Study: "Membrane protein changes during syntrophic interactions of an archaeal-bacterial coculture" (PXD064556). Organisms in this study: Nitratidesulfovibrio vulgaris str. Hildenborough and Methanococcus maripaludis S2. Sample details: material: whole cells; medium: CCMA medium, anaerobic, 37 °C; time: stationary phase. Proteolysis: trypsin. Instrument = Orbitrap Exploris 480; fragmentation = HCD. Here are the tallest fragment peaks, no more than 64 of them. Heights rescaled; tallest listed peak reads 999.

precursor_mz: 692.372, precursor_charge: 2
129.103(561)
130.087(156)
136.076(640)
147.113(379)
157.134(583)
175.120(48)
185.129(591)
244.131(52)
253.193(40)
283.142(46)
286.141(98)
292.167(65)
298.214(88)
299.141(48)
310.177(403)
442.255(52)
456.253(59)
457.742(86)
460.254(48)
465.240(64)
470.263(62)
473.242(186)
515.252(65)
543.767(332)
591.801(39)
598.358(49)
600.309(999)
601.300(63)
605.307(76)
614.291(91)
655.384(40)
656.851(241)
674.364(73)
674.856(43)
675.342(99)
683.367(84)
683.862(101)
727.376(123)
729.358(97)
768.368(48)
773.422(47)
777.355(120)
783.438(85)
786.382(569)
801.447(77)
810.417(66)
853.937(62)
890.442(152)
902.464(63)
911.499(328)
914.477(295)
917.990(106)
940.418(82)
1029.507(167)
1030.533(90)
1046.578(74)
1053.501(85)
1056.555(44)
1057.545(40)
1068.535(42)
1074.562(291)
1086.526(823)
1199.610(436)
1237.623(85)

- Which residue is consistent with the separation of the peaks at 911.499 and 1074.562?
  The interval measures 163.063 and matches tyrosine (Y), residue mass 163.063.

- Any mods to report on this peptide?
  No, none to report.

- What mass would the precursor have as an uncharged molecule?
  The m/z less the proton mass (1.00728), all multiplied by 2, is 1382.729 Da.

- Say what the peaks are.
  y1 +K 147.113
y2 +Y 310.177
y3 +Y 473.242
y4 +Q 601.300
y6 +GA 729.358
y7 +G 786.382
y8 +K 914.477
y8 2+ 457.742
y9 +D 1029.507
y9 2+ 515.252
y10 +G 1086.526
y10 2+ 543.767
y11 +L 1199.610
y11 2+ 600.309
y12 2+ +L 656.851
b2 +AL 185.129
b3 +L 298.214
b5 +GD 470.263
b6 +K 598.358
b7 +G 655.384
b9 +GA 783.438
b10 +Q 911.499
b10 2+ 456.253
b11 +Y 1074.562
b12 +Y 1237.623
y1-H2O 129.103
y1-NH3 130.087
y2-H2O 292.167
y11-NH3 2+ 591.801
b11-H2O 1056.555
b11-NH3 1057.545
a2 157.134
precursor-H2O 2+ 683.367
precursor-NH3 2+ 683.862
internal DK 244.131
internal LGD 286.141
immonium Y 136.076

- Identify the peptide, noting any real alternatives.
  ALLGDKGGAQYYK
Match probability: 0.99